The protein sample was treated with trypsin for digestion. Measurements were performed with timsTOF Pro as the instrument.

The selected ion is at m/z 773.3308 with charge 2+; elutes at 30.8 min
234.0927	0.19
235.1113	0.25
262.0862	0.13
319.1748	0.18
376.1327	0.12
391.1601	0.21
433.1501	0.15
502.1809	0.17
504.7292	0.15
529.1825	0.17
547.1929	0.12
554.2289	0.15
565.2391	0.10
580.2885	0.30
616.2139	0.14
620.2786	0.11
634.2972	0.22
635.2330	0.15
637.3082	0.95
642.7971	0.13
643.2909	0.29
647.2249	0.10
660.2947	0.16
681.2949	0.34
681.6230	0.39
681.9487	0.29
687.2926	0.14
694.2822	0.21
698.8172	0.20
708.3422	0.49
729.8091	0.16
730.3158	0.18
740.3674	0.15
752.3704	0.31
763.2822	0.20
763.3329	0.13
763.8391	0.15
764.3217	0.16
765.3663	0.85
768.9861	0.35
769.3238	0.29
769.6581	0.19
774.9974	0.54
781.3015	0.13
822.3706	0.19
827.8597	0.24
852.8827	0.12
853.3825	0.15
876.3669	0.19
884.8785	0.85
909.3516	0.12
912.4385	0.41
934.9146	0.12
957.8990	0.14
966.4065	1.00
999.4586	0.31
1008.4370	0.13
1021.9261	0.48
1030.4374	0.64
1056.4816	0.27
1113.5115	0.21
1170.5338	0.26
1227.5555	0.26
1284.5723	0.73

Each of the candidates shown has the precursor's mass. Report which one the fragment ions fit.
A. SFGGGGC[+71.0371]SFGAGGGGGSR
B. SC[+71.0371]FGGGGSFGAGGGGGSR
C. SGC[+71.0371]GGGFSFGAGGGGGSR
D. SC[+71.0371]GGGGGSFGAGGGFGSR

D (SC[+71.0371]GGGGGSFGAGGGFGSR). How many b and y ions does each candidate match? 4 for A, 6 for B, 9 for C and 20 for D.

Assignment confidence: almost certain
Labelled peaks: 637.31 = y7 | 765.37 = y9 | 1284.57 = y16 | 708.34 = y8 | 912.44 = y10 | 999.46 = y11 | 580.29 = y6 | 1056.48 = y12 | 1227.56 = y15 | 1170.53 = y14 | 1113.51 = y13 | 763.28 = b9-H2O | 234.09 = a2 | 730.32 = y17++ isotope | 319.17 = y3 | 529.18 = b7-H2O | 729.81 = y17++ | 764.32 = precursor-H2O++ | 433.15 = b5 | 616.21 = b8-H2O | 781.30 = b9 | 642.80 = y16++ | 262.09 = b2 | 376.13 = b4 | 909.35 = b11 | 547.19 = b7 | 620.28 = y7-NH3